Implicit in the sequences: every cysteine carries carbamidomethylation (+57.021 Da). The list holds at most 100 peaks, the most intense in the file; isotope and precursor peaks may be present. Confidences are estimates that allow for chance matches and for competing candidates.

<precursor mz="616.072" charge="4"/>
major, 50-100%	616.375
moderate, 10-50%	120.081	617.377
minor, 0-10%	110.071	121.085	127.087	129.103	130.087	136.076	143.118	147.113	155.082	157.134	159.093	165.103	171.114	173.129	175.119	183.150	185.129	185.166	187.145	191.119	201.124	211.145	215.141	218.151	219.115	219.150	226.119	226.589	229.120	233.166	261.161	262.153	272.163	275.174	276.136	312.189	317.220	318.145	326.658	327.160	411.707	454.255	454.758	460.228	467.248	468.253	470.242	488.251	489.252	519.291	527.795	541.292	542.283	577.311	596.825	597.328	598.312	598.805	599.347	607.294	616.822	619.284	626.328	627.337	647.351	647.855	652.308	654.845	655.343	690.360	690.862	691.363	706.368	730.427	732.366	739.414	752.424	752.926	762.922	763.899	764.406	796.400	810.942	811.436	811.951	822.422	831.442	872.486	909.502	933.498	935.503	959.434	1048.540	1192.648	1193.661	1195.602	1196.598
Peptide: KVDGHDLGLFAIFDGHLGHDVAK (99%)
Share of listed intensity explained: 21%
Cleavages seen: 12 of 22
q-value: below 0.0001
Observed mass: 2460.259 Da
Residues whose order the peaks leave open: K1-D6, L7-G8, F13-D14, G15-H16, G18-D20
Assignments: immonium F (120.081), y1-H2O (129.103), y1 (147.113), immonium H (110.071), b6^2 (326.658), b2-NH3 (211.145), y2 (218.151), y15-H2O^2 (811.436), y1-NH3 (130.087), y6 (626.328), b8^2 (411.707), y2-NH3 (201.124), b6-NH3^2 (318.145), b9^2 (468.253), b6 (652.308), y9 (933.498), y13^2 (690.360), y14^2 iso1 (764.406), y12^2 (654.845), y12^2 iso1 (655.343), b9 (935.503), y13^2 iso1 (690.862), y14^2 (763.899), b11^2 (577.311), y11 (1195.602), immonium F iso1 (121.085), y9^2 (467.248), y7 (739.414), y11 iso1 (1196.598), b8 (822.422), y6 iso1 (627.337), y3 (317.220), b6^2 iso1 (327.160), y13^2 iso2 (691.363)

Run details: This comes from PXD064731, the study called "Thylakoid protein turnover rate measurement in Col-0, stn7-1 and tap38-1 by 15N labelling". Sample source (organism): Arabidopsis thaliana. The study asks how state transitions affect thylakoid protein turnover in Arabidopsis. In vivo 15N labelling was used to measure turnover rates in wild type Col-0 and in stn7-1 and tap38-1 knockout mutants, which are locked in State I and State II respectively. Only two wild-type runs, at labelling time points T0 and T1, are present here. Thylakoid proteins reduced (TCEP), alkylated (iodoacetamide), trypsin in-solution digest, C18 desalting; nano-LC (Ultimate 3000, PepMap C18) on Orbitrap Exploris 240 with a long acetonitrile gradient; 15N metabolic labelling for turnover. Experimental condition: strain: Col-0; genotype: wild type; treatment: 15N metabolic labelling. Cleavage enzyme: trypsin. Measured on Orbitrap Exploris 240 (HCD).